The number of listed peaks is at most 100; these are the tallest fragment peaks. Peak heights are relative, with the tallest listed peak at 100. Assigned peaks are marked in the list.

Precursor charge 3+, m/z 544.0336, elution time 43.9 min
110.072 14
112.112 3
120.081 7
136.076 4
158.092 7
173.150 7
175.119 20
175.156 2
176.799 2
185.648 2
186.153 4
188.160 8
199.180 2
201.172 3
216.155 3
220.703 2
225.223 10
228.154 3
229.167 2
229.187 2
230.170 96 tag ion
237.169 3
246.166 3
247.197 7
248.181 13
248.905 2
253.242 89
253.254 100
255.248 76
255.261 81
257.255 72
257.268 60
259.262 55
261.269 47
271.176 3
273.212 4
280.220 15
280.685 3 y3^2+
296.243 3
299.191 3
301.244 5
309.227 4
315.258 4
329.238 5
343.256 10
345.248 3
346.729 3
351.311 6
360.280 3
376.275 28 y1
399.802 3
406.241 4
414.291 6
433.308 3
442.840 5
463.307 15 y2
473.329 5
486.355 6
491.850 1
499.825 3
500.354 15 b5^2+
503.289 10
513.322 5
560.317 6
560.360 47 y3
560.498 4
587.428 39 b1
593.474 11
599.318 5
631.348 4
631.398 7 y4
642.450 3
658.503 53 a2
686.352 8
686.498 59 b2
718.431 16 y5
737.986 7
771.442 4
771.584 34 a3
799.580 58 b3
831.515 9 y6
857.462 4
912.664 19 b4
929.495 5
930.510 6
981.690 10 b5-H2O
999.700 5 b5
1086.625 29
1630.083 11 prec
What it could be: {"(+229.16)-K(+229.16)VIISAPSK(+229.16)": 0.99}
Molecular formula: C67[13C]12H139N14[15N]3O18; Monoisotopic mass: 1629.0798 Da; Bond coverage: 8 of 8; Precursor neutral mass: 1629.079 Da

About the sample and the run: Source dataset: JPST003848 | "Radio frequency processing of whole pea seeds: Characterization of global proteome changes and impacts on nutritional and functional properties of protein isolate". Organism of origin: Lathyrus oleraceus subsp. oleraceus. The sample: material: seed protein isolate. The proteins had been digested by trypsin. Instrument | Q Exactive.